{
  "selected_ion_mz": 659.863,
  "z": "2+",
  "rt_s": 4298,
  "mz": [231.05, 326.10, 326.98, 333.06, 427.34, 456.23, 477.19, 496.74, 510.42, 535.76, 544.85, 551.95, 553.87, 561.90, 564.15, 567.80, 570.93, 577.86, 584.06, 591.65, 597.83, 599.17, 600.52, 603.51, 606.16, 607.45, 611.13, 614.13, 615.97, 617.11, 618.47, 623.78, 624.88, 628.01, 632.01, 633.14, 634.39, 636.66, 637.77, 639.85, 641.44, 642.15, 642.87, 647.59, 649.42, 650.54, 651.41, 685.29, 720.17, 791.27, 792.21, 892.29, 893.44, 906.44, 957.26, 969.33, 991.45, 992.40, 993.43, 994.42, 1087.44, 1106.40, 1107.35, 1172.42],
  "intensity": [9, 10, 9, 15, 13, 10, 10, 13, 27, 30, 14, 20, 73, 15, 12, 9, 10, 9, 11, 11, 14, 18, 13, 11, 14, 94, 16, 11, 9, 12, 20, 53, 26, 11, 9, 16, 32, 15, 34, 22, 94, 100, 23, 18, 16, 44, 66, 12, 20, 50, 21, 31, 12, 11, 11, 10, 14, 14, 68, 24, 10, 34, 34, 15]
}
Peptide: IVITTANC[+57.0215]IWK (possible) / LVITTANC[+57.0215]IWK (possible)
Leucine and isoleucine cannot be told apart here.
Measured neutral mass: 1317.711 Da
Fragment assignments for the first candidate: 326.10 is b3; 333.06 is y2; 553.87 is y9++; 599.17 is b6; 606.16 is y4; 650.54 is prec-H2O++; 685.29 is a7; 720.17 is y5; 791.27 is y6; 792.21 is y6 13C; 892.29 is y7; 893.44 is y7 13C; 969.33 is b9-NH3; 993.43 is y8; 994.42 is y8 13C; 1106.40 is y9; 1172.42 is b10

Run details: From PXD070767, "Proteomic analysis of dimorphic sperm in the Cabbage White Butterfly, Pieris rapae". Sample from Pieris rapae rapae. The study characterizes the sperm proteome of the Cabbage White butterfly, comparing fertilizing eupyrene sperm with anucleate apyrene sperm. Sperm morphs were separated by panning from wild-caught adult males, pooled three males per biological replicate (six per morph), and analyzed label-free with technical replicates. Sample details: health: wild-caught adult male. Enzyme: trypsin. Instrument: Orbitrap Fusion Lumos (fragmentation by CID). The fragment scans are low resolution (about ±0.5 m/z).